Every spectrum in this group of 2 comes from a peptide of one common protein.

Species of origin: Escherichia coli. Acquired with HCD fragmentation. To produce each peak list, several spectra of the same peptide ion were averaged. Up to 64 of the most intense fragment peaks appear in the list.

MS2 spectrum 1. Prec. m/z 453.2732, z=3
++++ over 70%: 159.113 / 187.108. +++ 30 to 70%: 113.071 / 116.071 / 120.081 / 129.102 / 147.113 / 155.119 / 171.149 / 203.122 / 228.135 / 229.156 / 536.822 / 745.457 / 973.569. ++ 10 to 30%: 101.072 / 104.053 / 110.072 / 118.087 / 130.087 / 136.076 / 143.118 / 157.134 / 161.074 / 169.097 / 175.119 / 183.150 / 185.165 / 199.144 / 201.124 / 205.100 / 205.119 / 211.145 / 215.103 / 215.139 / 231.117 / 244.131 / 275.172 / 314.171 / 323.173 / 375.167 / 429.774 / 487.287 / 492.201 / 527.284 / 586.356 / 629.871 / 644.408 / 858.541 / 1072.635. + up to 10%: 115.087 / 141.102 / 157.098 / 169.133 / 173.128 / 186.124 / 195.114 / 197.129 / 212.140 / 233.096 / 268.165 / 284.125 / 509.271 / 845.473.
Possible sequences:
1. VSVVDLTVRLEK 99%
Assignments: 129.10: y1-H2O | 130.09: y1-NH3 | 147.11: y1 | 159.11: a2 | 169.10: b2-H2O | 187.11: b2 | 268.17: b3-H2O | 314.17: int. VVD | 429.77: y7(2+) | 487.29: y8(2+) | 536.82: y9(2+) | 586.36: y10(2+) | 629.87: y11(2+) | 644.41: y5 | 745.46: y6 | 858.54: y7 | 973.57: y8 | 1072.64: y9

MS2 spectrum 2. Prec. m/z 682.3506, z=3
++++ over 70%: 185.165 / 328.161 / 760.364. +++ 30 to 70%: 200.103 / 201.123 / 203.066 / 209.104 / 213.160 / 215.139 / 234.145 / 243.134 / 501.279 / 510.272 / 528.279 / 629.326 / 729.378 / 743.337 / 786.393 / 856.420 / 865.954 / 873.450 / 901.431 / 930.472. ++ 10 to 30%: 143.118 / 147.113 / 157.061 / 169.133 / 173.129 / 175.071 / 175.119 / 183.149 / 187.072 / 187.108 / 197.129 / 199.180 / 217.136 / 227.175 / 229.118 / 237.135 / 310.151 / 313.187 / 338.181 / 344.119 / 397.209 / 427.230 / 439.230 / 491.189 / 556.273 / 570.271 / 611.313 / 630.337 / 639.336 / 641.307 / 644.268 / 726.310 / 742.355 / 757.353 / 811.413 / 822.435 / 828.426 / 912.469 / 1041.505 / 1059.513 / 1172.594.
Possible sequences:
1. VINDNFGIIEGLMTTVHAT 99%
Assignments: 173.13: int. TV-CO | 185.17: a2 | 187.07: int. EG | 199.18: int. II-CO | 201.12: int. TV | 209.10: int. HA | 213.16: b2 | 215.14: int. IE-CO | 227.18: int. II | 237.14: int. VH | 243.13: int. IE | 310.15: y3-H2O | 328.16: y3 | 338.18: int. TVH | 344.12: int. NDN | 427.23: y4 | 439.23: int. TTVH | 491.19: int. NDNF | 510.27: y5-H2O | 528.28: y5 | 556.27: b5 | 611.31: y6-H2O | 629.33: y6 | 630.34: y6 iso1 | 742.36: b7-H2O | 743.34: b7-NH3 | 760.36: b7 | 856.42: b8-NH3 | 873.45: b8 | 912.47: y9-H2O | 930.47: y9 | 1041.51: y10-H2O | 1059.51: y10 | 1172.59: b11

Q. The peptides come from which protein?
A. Glyceraldehyde-3-phosphate dehydrogenase A (gapA, P0A9B2).

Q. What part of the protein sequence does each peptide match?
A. VINDNFGIIEGLMTTVHAT (161-179), VSVVDLTVRLEK (238-249).

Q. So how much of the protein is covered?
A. In residues: 31 of 331, or 9%.